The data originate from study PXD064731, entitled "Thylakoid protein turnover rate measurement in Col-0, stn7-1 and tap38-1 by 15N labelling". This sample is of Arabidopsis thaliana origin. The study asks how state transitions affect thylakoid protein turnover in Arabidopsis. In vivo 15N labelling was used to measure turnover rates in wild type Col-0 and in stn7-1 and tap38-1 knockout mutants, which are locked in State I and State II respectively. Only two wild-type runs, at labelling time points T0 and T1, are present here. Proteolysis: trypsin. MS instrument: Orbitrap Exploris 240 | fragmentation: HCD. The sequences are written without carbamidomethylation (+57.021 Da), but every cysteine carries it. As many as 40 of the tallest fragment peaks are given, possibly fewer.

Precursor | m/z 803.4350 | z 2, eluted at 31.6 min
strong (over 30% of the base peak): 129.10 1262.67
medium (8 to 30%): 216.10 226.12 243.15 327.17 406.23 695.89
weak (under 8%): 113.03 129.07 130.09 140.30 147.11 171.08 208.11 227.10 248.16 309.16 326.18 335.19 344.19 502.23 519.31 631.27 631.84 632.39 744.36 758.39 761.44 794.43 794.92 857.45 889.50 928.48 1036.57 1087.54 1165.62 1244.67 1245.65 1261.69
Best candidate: TNKPQ(+0.98)FQEIIASTK
Assignment confidence: 0.99
Also possible: none in contention
Modifications: deamidation on Q5; Monoisotopic mass: 1604.8410 Da; Explained intensity: 81%; Bonds covered: 11 of 13; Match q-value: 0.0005; Source protein: ATP synthase subunit alpha, chloroplastic (atpA, P56757); Organism: Arabidopsis thaliana; Measured neutral mass: 1604.855 Da; Order not fixed by the main ion series: T1-N2, E8-I9
Fragment ions: 147.11 -> y1 +K | 248.16 -> y2 +T | 335.19 -> y3 +S | 406.23 -> y4 +A | 519.31 -> y5 +I | 761.44 -> y7 +EI | 889.50 -> y8 +Q | 1036.57 -> y9 +F | 1165.62 -> y10 +Q(+0.98) | 1262.67 -> y11 +P | 631.84 -> y11 2+ | 695.89 -> y12 2+ +K | 216.10 -> b2 +TN | 344.19 -> b3 +K | 1087.54 -> b9 | 129.10 -> y1-H2O | 130.09 -> y1-NH3 | 326.18 -> b3-H2O | 327.17 -> b3-NH3 | 794.43 -> precursor-H2O 2+ | 794.92 -> precursor-NH3 2+ | 243.15 -> internal NK | 502.23 -> internal PQ(+0.98)FQ | 744.36 -> internal PQ(+0.98)FQEI